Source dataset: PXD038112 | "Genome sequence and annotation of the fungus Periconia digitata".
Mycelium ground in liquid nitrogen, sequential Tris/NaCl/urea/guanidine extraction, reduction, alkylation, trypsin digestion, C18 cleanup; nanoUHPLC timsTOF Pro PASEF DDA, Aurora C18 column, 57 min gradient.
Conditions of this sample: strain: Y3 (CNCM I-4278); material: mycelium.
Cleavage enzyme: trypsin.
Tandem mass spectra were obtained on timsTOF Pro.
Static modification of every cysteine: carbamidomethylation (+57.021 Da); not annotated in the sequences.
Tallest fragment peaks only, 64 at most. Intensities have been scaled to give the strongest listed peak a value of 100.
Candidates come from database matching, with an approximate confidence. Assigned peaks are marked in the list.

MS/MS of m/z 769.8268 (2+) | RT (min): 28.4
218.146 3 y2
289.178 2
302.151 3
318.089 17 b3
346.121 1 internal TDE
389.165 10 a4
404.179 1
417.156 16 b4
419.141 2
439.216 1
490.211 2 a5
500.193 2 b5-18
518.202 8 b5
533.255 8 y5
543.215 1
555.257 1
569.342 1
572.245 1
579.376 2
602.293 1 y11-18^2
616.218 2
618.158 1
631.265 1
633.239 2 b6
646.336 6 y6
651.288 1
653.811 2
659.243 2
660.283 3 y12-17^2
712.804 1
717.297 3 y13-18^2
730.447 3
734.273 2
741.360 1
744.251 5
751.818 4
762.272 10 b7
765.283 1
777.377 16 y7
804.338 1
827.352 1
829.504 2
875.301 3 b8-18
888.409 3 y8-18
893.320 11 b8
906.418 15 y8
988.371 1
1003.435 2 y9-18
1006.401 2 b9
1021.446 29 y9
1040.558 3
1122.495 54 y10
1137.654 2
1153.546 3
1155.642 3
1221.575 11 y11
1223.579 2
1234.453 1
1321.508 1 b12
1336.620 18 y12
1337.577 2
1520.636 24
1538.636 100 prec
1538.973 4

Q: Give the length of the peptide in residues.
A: Number of residues: 14.

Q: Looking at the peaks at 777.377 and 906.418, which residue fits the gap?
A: Taking the difference yields 129.041, in agreement with glutamate (E), residue mass 129.043.

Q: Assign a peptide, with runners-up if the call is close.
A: SDDVTDEMLDEAAK
Confidence in the match: 99%

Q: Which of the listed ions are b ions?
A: b3, b4, b5, b6, b7, b8, b9 and b12.

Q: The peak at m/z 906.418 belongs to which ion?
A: m/z 906.418 is assigned as y8, that is, the last 8 residues (EMLDEAAK), charge 1+.

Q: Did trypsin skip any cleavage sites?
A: It has none.

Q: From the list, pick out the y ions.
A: y2, y5, y6, y7, y8, y9, y10, y11 and y12.